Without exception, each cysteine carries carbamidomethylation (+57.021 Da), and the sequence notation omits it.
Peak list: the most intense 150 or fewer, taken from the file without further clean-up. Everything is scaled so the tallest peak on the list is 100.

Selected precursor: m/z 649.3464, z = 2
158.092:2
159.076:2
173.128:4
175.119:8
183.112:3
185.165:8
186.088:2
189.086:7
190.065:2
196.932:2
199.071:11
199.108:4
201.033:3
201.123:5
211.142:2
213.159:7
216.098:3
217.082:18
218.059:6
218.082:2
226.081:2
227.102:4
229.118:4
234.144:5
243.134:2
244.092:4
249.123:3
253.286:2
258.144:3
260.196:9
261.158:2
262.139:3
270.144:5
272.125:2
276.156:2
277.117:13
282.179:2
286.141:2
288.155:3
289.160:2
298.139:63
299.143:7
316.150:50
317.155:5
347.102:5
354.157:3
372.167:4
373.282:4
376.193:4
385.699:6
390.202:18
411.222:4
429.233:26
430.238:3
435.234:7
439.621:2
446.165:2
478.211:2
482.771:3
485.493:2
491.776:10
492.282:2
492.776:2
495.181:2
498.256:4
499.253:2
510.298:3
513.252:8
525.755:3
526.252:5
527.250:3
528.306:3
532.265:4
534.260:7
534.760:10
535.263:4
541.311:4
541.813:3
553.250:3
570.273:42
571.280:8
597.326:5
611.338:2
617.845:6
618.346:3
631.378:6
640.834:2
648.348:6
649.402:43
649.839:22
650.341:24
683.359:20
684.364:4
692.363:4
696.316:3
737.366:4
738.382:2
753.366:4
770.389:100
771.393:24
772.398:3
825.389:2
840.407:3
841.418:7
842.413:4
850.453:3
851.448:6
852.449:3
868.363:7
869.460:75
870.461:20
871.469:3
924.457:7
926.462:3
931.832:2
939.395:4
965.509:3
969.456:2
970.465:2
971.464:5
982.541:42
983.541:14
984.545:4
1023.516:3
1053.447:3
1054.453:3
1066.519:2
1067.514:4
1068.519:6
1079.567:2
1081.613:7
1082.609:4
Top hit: DTVLVSIGHSNR
ID confidence: 0.99
PTMs: none
Elemental formula: C54H92N18O19
Precursor mass error: -0.3 ppm
Matched intensity: 64%
Neutral mass: 1296.678 Da
Specificity: one end was not made by the enzyme
Residues whose order the peaks leave open: D1-T2, S10-N11
Assignments:
158.092,y1-NH3
173.128,internal TV-CO
175.119,y1
183.112,internal TV-H2O
185.165,internal VL-CO
189.086,a2
199.071,b2-H2O
201.123,internal TV
213.159,internal VL
217.082,b2
258.144,internal SIG
288.155,a3
298.139,b3-H2O
299.143,b3-H2O isotope
316.150,b3
317.155,b3 isotope
376.193,y3
385.699,y7²⁺
411.222,b4-H2O
429.233,b4
430.238,b4 isotope
435.234,y8²⁺
482.771,y9-H2O²⁺
491.776,y9²⁺
492.282,y9²⁺ isotope
513.252,y4
528.306,b5
541.311,y10²⁺
541.813,y10²⁺ isotope
553.250,y5-NH3
570.273,y5
571.280,y5 isotope
597.326,b6-H2O
640.834,precursor-NH3²⁺
683.359,y6
684.364,y6 isotope
753.366,y7-NH3
770.389,y7
771.393,y7 isotope
772.398,y7 2nd isotope
851.448,y8-H2O
852.449,y8-H2O isotope
869.460,y8
870.461,y8 isotope
871.469,y8 2nd isotope
965.509,y9-NH3
982.541,y9
983.541,y9 isotope
984.545,y9 2nd isotope
1081.613,y10
1082.609,y10 isotope

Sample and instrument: Species of origin: Aquifex aeolicus. Recorded for this sample: strain: VF5; material: cells; medium: SME mineral medium with thiosulfate under H2/CO2; time: late exponential phase; extract: total protein extract (5% SDS), S-Trap digestion. The proteins were cleaved with trypsin. MS2 spectra: HCD, acquired on Q Exactive.